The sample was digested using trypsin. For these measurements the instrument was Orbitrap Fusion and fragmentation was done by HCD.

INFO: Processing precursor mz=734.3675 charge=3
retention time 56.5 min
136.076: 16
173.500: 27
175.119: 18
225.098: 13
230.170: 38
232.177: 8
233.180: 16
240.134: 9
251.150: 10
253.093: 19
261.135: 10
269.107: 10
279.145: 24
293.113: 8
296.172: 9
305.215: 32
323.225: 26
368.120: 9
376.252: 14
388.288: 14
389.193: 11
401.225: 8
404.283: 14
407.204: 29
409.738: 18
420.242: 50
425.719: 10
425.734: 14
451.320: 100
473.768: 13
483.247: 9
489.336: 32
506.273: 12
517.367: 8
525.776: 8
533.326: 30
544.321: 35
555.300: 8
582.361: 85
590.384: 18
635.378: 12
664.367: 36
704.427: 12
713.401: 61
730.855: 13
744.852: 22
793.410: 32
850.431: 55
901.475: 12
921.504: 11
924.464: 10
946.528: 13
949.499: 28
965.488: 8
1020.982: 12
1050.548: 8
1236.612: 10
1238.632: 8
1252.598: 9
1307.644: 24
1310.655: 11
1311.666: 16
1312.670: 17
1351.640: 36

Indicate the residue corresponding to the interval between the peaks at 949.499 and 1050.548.
The difference is 101.049, which corresponds to threonine (T), residue mass 101.048.

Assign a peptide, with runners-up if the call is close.
[TMTpro]-DIMEGVTADDHMMK[TMTpro]
Confidence: near certain, 99%

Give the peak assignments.
DH-28 internal (225.10); DH internal (253.09); HM internal (269.11); cleaved tag (305.22); DDH internal (368.12); b1 (420.24); y4^2+ (425.73); y1 (451.32); y5^2+ (483.25); b2 (533.33); y2 (582.36); b3 (664.37); y3 (713.40); b11^2+ (744.85); b4 (793.41); b5 (850.43); a6 (921.50); b6 (949.50); y5 (965.49); b7 (1050.55); b9 (1236.61); y8 (1252.60); b10 (1351.64)

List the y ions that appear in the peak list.
y1, y2, y3, y4, y5 and y8.

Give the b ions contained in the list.
b1, b2, b3, b4, b5, b6, b7, b9, b10 and b11.

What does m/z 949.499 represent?
mz=949.499; ion=b6; description=the first 6 residues (DIMEGV), charge 1+

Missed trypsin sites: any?
Missed cleavages: none.